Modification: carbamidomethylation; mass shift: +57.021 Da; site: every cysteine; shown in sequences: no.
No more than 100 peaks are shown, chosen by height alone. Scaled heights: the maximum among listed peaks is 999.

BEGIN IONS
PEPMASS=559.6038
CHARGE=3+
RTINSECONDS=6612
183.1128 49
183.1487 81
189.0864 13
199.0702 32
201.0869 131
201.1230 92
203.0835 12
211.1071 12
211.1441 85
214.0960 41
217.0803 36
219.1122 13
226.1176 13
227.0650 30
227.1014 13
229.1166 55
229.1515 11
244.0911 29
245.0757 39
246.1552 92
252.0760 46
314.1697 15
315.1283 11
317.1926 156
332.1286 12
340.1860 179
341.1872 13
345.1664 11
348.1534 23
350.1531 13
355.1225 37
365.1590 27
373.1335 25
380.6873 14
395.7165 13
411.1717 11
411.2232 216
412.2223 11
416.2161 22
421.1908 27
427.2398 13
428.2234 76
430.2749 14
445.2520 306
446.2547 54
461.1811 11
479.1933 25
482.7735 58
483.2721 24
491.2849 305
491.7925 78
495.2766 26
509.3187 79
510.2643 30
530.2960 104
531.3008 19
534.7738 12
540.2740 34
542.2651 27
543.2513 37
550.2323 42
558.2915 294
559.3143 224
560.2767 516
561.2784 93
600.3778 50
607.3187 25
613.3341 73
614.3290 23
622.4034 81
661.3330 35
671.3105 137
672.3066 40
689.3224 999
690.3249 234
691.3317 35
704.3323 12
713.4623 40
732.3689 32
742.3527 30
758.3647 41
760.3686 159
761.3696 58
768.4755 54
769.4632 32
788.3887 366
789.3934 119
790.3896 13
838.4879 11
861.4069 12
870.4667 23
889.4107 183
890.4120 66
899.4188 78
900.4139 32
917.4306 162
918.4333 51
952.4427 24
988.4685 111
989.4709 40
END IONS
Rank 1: PLEAFMAEVEDQAAR (0.99)
Calculated monoisotopic mass: 1675.7876 Da
Intensity explained: 43%
From protein: ATP-dependent RNA helicase DDX42 (DDX42, Q86XP3)
Protein's organism: Homo sapiens
Observed mass: 1675.790 Da
Residues the ladder does not order: P1-L2, F5-A7, E10-D11, A14-R15
What each peak is: {"183.15": "a2", "201.09": "internal EA", "201.12": "internal EV-CO", "203.08": "internal MA", "211.11": "internal EV-H2O", "211.14": "b2", "217.08": "internal ED-CO", "219.11": "internal AF", "227.07": "internal ED-H2O", "229.12": "internal EV", "244.09": "internal DQ", "245.08": "internal ED", "246.16": "y2", "314.17": "internal LEA", "315.13": "internal DQA", "317.19": "y3", "332.13": "internal MAE", "340.19": "b3", "341.19": "b3 13C", "345.17": "y6++", "348.15": "internal EAF", "350.15": "internal AFM", "355.12": "internal EDQ-H2O", "373.13": "internal EDQ", "411.22": "b4", "412.22": "b4 13C", "421.19": "internal AFMA", "427.24": "y4-H2O", "428.22": "y4-NH3", "445.25": "y4", "446.25": "y4 13C", "479.19": "internal EAFM", "542.27": "y5-H2O", "543.25": "y5-NH3", "732.37": "a7", "742.35": "b7-H2O", "760.37": "b7", "761.37": "b7 13C", "788.39": "y7", "789.39": "y7 13C", "790.39": "y7 13C2", "889.41": "b8", "890.41": "b8 13C", "899.42": "y8-H2O", "917.43": "y8", "918.43": "y8 13C"}

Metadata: The origin of the sample is Homo sapiens. Sample details: strain: BT-474; material: cultured breast cancer cells; extract: phosphopeptide enrichment; fraction: 3. Fragment ions were generated by HCD.